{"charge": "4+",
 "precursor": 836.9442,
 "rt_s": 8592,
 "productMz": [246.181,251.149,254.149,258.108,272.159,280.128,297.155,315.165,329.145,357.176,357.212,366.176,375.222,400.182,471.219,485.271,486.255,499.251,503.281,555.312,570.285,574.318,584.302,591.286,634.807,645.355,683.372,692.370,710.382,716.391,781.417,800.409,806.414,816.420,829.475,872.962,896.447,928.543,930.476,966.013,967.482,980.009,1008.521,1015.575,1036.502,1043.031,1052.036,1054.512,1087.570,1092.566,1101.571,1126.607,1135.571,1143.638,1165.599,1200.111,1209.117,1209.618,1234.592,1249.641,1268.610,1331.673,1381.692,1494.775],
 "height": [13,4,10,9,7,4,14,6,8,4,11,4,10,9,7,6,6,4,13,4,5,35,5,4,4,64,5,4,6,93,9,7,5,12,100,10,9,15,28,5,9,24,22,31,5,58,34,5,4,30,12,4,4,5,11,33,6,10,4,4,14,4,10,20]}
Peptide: ASLLTSHADASVDLLHLDVGSVQSVLAAAQEVK (99%)
PTMs: none | Molecular formula: C145H242N40O50 | Precursor error: -4.4 ppm | Share of listed intensity explained: 94% | Backbone bonds with an ion: 25 of 32 | Observed mass: 3343.748 Da
Explained peaks: 246.181 y2, 251.149 internal LH, 254.149 b3-18, 258.108 internal QE, 272.159 b3, 297.155 internal SVQ-18, 315.165 internal SVQ, 329.145 internal AQE, 357.176 internal QEV, 357.212 y3-18, 366.176 internal HLD, 375.222 y3, 400.182 internal AAQE, 485.271 y4-18, 486.255 y4-17, 503.281 y4, 555.312 b6-18, 574.318 y5, 634.807 b13^2+, 645.355 y6, 692.370 b7-18, 710.382 b7, 716.391 y7, 781.417 b8, 806.414 b24^3+, 816.420 b16^2+, 829.475 y8, 872.962 b17^2+, 896.447 b9, 928.543 y9, 930.476 b18^2+, 967.482 b10, 980.009 b19^2+, 1008.521 b20^2+, 1015.575 y10, 1036.502 b11-18, 1043.031 b21-18^2+, 1052.036 b21^2+, 1054.512 b11, 1092.566 b22-18^2+, 1101.571 b22^2+, 1126.607 y11-17, 1135.571 b12-18, 1143.638 y11, 1165.599 b23^2+, 1200.111 b24-18^2+, 1209.117 b24^2+, 1209.618 b24^2+ isotope, 1249.641 b25-18^2+, 1268.610 b13, 1381.692 b14, 1494.775 b15

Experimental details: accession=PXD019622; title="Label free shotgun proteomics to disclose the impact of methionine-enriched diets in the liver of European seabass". The origin of the sample is Dicentrarchus labrax. The sample: material: liver; time: 85 days of feeding. The protease here was trypsin. MS instrument: Q Exactive.